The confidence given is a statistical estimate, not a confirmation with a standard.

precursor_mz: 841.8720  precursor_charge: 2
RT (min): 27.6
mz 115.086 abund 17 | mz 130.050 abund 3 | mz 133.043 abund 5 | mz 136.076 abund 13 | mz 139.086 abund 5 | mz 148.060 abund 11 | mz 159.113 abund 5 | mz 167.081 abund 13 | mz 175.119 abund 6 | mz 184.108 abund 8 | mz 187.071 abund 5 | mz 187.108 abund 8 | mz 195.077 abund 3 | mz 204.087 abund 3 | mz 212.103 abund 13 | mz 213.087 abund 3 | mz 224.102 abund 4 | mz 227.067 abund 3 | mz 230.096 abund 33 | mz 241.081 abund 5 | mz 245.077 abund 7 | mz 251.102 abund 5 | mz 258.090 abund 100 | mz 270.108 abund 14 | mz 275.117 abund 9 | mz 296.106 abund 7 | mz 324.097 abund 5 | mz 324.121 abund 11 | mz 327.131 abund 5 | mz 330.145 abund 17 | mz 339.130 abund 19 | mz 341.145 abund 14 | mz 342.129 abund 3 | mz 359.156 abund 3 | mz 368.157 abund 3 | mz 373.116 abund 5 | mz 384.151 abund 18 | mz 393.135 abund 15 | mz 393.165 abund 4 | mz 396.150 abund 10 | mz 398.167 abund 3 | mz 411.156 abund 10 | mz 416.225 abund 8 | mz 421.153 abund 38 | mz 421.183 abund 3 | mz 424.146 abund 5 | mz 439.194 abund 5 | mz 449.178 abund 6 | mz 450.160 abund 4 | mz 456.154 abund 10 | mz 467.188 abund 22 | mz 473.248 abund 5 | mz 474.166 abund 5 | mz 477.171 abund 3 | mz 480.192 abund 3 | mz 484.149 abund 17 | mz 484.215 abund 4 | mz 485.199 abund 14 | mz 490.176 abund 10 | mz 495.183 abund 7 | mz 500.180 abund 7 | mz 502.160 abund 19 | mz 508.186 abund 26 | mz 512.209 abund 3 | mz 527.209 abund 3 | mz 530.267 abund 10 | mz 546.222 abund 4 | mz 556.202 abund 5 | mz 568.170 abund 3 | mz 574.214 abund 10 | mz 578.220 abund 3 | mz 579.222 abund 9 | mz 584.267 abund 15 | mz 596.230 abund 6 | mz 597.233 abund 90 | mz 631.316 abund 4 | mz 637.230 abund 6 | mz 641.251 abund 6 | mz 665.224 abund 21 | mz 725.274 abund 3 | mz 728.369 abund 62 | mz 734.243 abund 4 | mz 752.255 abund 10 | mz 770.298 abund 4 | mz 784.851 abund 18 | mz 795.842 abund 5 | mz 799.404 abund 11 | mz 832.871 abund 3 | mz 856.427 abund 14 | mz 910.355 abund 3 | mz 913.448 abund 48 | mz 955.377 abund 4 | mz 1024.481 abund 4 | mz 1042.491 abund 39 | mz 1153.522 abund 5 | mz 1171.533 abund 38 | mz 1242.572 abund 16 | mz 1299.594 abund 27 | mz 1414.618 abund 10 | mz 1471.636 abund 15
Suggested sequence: (+57.02)-GPGDGAEEGGAPTGGPGSR
Probability: 0.60
Annotation: {"728.37": "y8", "913.45": "y11", "1042.49": "y12", "1171.53": "y13", "1299.59": "y15", "784.85": "y18^2", "384.15": "b4", "1242.57": "y14", "1471.64": "y17", "856.43": "y10", "270.11": "int PGD", "212.10": "b2", "799.40": "y9", "530.27": "y6", "1414.62": "y16", "416.23": "y4", "184.11": "a2", "641.25": "b7", "175.12": "y1", "327.13": "int PGDG", "1153.52": "y13-H2O", "473.25": "y5", "484.22": "a6", "770.30": "b8", "1024.48": "y12-H2O", "631.32": "y7", "955.38": "b11", "832.87": "precursor-H2O^2", "398.17": "int PGDGA", "512.21": "b6", "527.21": "int PGDGAE"}

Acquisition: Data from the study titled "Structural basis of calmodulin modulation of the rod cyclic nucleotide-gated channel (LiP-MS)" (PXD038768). The origin of the sample is Bos taurus. Experimental condition: material: rod outer segment membranes. Enzymatic digestion was performed using trypsin. The peptide ions were fragmented by HCD; the mass spectrometer was Orbitrap Exploris 480.